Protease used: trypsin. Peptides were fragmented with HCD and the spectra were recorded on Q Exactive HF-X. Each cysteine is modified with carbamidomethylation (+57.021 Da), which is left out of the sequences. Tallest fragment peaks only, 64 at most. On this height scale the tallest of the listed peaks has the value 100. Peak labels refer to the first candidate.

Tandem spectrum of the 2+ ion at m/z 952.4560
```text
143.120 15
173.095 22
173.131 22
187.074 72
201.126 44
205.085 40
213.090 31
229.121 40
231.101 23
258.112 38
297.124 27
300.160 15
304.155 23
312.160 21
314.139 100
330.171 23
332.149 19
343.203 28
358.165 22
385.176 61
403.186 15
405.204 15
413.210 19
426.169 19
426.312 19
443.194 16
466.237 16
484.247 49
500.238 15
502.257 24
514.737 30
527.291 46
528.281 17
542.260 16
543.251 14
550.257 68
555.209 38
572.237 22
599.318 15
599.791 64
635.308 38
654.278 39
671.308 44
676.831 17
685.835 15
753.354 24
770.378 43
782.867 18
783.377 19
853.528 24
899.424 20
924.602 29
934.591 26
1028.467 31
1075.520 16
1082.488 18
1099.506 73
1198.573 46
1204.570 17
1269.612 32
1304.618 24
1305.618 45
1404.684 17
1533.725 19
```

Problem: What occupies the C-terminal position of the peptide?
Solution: That is glycine (G).

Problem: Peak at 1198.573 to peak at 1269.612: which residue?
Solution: Gap 71.039: alanine (A), residue mass 71.037.

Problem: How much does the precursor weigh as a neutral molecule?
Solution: (m/z − 1.00728) × 2 = 1902.897 Da.

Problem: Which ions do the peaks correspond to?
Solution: y2-H2O = 187.074, y2 = 205.085, b3-NH3 = 297.124, int. EAV = 300.160, y3 = 304.155, int. ETV-H2O = 312.160, int. TET-H2O = 314.139, int. ETV = 330.171, int. TET = 332.149, int. AVAT = 343.203, int. EEV = 358.165, int. ATET = 403.186, y4 = 405.204, b4-NH3 = 426.169, b4 = 443.194, b5-NH3 = 555.209, b5 = 572.237, b6-NH3 = 654.278, b6 = 671.308, b7-NH3 = 753.354, b7 = 770.378, b8 = 899.424, b9 = 1028.467, b10-NH3 = 1082.488, b10 = 1099.506, b11 = 1198.573, b12 = 1269.612

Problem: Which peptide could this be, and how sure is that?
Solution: QGQEEVVEEAVATETVEG (confidence 99%)

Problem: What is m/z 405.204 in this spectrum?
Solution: m/z 405.204 is y4: the last 4 residues (TVEG), charge 1+.